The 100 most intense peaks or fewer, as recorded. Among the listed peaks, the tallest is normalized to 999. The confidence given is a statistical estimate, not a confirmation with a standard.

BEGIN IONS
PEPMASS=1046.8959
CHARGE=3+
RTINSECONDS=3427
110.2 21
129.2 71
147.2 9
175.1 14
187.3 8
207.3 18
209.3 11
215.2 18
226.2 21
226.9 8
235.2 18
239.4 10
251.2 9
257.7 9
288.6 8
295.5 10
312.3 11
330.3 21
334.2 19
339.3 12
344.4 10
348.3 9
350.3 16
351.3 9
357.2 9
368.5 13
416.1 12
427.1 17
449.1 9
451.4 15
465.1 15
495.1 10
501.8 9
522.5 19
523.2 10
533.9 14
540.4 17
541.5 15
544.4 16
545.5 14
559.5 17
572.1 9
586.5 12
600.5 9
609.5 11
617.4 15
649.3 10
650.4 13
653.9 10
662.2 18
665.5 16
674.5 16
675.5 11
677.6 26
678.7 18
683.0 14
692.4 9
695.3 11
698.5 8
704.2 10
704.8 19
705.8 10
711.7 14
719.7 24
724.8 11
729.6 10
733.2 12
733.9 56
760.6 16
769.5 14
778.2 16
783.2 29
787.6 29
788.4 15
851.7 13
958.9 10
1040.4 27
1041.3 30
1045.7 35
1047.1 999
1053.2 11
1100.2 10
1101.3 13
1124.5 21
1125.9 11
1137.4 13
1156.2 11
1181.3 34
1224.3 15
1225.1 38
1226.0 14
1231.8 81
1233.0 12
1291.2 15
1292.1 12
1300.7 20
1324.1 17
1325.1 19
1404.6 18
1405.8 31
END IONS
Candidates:
* SNKPIHTIILN(+0.98)PHVHLVGDDAAC(+57.02)IAYIR 0.75
* SNKPIHTIILNPHVHLVGDDAAC(+57.02)IAYIR at M+1 0.20
Protein: Calcium/calmodulin-dependent protein kinase type II subunit delta (Camk2d, Q6PHZ2) | Protein's organism: Mus musculus | Precursor neutral mass: 3137.666 Da
Fragment matches under the best match:
| m/z | ion |
|---|---|
| 110.2 | imm. H |
| 175.1 | y1 |
| 312.3 | b3-H2O |
| 330.3 | b3 |
| 339.3 | b6²⁺ |
| 451.4 | y3 |
| 522.5 | y4 |
| 540.4 | b5 |
| 559.5 | b10²⁺ |
| 665.5 | b12²⁺ |
| 677.6 | b6 |
| 733.9 | b13²⁺ |
| 760.6 | b7-H2O |
| 787.6 | y14²⁺ |
| 1041.3 | precursor-H2O³⁺ |
| 1137.4 | b21²⁺ |
| 1181.3 | y21²⁺ |
| 1231.8 | y22²⁺ |

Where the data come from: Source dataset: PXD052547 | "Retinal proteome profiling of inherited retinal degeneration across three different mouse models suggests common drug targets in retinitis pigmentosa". The analysed material came from Mus musculus. Sample details: material: retina; genotype: RhoP23H/WT heterozygous; health: retinitis pigmentosa model (autosomal dominant). The protease here was trypsin. Instrument used: Orbitrap Fusion Lumos. Fragmentation used: HCD. Fragments were measured at unit resolution, so match them within 0.5 m/z.